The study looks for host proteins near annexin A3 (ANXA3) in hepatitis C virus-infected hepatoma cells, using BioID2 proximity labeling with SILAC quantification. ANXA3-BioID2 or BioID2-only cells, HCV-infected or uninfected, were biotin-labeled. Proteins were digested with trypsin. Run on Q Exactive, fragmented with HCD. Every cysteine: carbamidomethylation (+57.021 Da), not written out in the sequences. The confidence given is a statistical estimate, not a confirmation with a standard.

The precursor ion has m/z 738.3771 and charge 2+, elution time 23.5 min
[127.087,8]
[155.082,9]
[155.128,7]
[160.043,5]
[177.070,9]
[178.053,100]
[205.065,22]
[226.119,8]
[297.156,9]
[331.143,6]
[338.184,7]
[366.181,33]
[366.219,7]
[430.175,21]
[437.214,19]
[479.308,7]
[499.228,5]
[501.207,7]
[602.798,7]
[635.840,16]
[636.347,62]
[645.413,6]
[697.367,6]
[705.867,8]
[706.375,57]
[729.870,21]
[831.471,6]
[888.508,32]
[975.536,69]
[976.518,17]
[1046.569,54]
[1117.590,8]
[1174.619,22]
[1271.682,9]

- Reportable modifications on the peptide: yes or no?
  Yes. The peptide carries the following: oxidation on M1, a heavy SILAC label on R11 and a heavy SILAC label on K15.

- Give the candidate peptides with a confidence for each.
  1. M[Oxidation]GPGAASGGER[Label:13C(6)15N(4)]PNLK[Label:13C(6)15N(2)] (0.99)

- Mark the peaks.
  int. GP-CO	127.087
int. GP	155.082
y1+	155.128
a2+	177.070
b2+	205.065
int. PGA	226.119
int. PGAA	297.156
b5+	430.175
b6-CH4SO+	437.214
y4+	479.308
b11++	499.228
b6+	501.207
y13++	636.347
y5+	645.413
parent-CH4SO++	706.375
parent-NH3++	729.870
y7+	831.471
y8+	888.508
y9+	975.536
y10+	1046.569
y11+	1117.590
y12+	1174.619
y13+	1271.682

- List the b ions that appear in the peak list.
  b2, b5, b6 and b11.

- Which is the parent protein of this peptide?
  Ras-related protein Rab-1B (RAB1B, Q9H0U4, Homo sapiens), residues 173 to 187 (not unique: other genes encoding it, 1).

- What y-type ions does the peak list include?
  y1, y4, y5, y7, y8, y9, y10, y11, y12 and y13.

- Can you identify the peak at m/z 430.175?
  m/z 430.175 is assigned as b5+, that is, the first 5 residues (MGPGA), charge 1+.